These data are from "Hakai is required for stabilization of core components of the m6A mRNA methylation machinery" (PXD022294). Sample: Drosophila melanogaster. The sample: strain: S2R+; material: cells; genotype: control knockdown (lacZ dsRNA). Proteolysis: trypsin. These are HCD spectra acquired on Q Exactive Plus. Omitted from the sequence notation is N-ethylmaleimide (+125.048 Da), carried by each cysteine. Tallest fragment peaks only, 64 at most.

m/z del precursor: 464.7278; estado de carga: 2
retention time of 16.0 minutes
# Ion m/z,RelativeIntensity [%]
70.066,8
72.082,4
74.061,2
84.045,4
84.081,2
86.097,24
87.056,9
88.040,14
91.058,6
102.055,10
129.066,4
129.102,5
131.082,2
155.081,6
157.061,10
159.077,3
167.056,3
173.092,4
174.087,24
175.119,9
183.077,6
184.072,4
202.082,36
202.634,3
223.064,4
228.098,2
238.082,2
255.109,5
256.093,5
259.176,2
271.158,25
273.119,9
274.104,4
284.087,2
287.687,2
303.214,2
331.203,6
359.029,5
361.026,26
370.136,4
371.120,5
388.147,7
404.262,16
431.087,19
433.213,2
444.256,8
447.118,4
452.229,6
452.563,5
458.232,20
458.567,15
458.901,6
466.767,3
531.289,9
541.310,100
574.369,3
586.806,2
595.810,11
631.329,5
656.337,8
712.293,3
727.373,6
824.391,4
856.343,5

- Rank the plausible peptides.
  1. NSADPPATR - 0.99

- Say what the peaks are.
  m/z 175.119: y1
m/z 444.256: y4
m/z 541.310: y5
m/z 271.158: y5 2+
m/z 656.337: y6
m/z 727.373: y7
m/z 202.082: b2
m/z 273.119: b3
m/z 388.147: b4
m/z 184.072: b2-H2O
m/z 255.109: b3-H2O
m/z 256.093: b3-NH3
m/z 370.136: b4-H2O
m/z 371.120: b4-NH3
m/z 87.056: a1
m/z 174.087: a2
m/z 131.082: internal SA-CO
m/z 155.081: internal AT-H2O
m/z 159.077: internal SA
m/z 173.092: internal AT
m/z 274.104: internal SAD
m/z 70.066: P immonium
m/z 74.061: T immonium
m/z 88.040: D immonium